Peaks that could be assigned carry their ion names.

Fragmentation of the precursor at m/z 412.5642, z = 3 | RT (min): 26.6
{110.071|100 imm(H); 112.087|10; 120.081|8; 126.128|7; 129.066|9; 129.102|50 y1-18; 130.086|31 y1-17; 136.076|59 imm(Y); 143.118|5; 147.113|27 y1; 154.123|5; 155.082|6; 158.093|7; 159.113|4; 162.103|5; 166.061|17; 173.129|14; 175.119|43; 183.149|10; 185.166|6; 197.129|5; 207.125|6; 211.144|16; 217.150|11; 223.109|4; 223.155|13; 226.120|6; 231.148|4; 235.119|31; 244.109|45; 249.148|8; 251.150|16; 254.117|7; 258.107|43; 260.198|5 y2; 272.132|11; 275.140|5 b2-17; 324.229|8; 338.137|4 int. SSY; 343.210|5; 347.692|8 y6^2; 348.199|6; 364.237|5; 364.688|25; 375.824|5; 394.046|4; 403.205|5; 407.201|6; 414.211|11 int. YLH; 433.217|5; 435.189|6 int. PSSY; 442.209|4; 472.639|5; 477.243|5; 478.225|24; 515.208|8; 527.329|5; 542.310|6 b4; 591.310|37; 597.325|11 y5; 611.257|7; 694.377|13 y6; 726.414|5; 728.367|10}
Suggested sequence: KYLHPSSYIK, high
Matched intensity: 37%
Cleavages seen: 4 of 9
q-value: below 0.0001
Source protein: Cullin-2 (CUL2, G1T810)
Protein positions: 252-261
Organism: Oryctolagus cuniculus
Stretches of unproven order: K1-H4, S6-Y8

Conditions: Species: Oryctolagus cuniculus. Experimental condition: material: brain-derived extracellular vesicles. Proteins were subjected to digestion with trypsin. Acquired on Orbitrap Exploris 240.